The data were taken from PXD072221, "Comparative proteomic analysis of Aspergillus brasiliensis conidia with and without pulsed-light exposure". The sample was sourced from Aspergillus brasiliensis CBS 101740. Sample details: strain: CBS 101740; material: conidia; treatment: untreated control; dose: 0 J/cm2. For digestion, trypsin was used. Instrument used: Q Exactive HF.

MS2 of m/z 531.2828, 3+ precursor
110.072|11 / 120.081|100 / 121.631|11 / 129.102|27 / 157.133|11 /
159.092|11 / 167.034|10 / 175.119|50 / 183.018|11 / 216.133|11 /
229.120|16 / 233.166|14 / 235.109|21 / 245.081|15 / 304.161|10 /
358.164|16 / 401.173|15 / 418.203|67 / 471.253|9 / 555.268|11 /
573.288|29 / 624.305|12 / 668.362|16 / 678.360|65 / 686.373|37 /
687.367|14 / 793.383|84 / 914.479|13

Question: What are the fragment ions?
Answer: 120.081 -> imm(F), 175.119 -> y1, 216.133 -> b2, 229.120 -> ID internal, 304.161 -> y2, 358.164 -> IDE internal, 401.173 -> y3-NH3, 418.203 -> y3, 555.268 -> b5-H2O, 573.288 -> b5, 668.362 -> b6-H2O, 678.360 -> y5, 686.373 -> b6, 793.383 -> y6, 914.479 -> b8

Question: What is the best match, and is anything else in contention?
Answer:
- SKIDELLDFINER (secure, 99%)

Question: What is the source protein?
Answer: Structural maintenance of chromosomes protein (ASPBRDRAFT_51932, A0A1L9UXG0), residues 187 to 199.